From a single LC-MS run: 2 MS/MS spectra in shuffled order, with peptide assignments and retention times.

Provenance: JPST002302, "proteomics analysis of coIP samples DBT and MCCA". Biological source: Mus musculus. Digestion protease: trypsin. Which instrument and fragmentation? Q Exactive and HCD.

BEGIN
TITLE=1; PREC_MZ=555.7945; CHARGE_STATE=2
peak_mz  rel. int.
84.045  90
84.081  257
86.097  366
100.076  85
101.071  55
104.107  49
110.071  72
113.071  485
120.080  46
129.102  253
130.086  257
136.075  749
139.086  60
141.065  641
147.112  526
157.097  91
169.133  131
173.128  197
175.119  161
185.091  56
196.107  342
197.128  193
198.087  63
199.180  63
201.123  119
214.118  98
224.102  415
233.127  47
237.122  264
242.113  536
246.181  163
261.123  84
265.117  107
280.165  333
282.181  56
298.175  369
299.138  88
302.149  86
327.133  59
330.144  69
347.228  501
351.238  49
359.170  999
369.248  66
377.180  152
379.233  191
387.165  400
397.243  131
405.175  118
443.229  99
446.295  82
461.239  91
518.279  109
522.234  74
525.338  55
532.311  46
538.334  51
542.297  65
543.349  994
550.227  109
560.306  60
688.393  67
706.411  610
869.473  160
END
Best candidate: [Delta:H(2)C(2)]-GGTYYPVTVK 90%
What each peak is: {"147.112": "y1", "246.181": "y2", "347.228": "y3", "446.295": "y4", "543.349": "y5", "706.411": "y6", "869.473": "y7", "84.045": "b1", "141.065": "b2", "242.113": "b3", "405.175": "b4", "129.102": "y1-H2O", "130.086": "y1-NH3", "525.338": "y5-H2O", "688.393": "y6-H2O", "224.102": "b3-H2O", "387.165": "b4-H2O", "550.227": "b5-H2O", "113.071": "a2", "214.118": "a3", "377.180": "a4", "169.133": "internal PV-CO", "173.128": "internal VT-CO", "197.128": "internal PV", "201.123": "internal VT", "233.127": "internal YP-CO", "237.122": "internal TY-CO", "261.123": "internal YP", "265.117": "internal TY", "280.165": "internal PVT-H2O", "298.175": "internal PVT", "299.138": "internal YY-CO", "327.133": "internal YY", "397.243": "internal PVTV", "461.239": "internal YPVT", "84.081": "immonium K-NH3", "136.075": "immonium Y"}
tR = 16.5 min

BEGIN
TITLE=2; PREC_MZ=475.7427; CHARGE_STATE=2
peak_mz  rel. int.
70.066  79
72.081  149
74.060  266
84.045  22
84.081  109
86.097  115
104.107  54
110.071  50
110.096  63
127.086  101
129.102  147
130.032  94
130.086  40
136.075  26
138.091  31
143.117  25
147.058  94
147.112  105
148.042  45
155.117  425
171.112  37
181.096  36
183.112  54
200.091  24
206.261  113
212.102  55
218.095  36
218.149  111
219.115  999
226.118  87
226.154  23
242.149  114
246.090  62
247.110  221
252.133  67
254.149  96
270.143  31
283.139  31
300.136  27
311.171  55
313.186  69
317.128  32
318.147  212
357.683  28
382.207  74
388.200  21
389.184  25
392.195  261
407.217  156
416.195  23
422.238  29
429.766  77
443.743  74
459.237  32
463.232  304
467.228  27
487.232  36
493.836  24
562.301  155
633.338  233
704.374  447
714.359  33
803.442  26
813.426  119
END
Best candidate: M[Oxidation]VAAVAC[Propionamide]AK 90%
What each peak is: {"147.112": "y1", "218.149": "y2", "392.195": "y3", "463.232": "y4", "562.301": "y5", "633.338": "y6", "704.374": "y7", "803.442": "y8", "247.110": "b2", "318.147": "b3", "389.184": "b4", "129.102": "y1-H2O", "130.086": "y1-NH3", "183.112": "b2-CH4SO", "254.149": "b3-CH4SO", "300.136": "b3-H2O", "219.115": "a2", "443.743": "p-CH4SO++", "467.228": "p-NH3++", "143.117": "internal VA-CO", "171.112": "internal VA", "218.095": "internal AC[Propionamide]-CO", "242.149": "internal VAA", "246.090": "internal AC[Propionamide]", "313.186": "internal AAVA", "317.128": "internal AC[Propionamide]A", "416.195": "internal AVAC[Propionamide]", "72.081": "immonium V", "84.081": "immonium K-NH3"}
tR = 7.5 min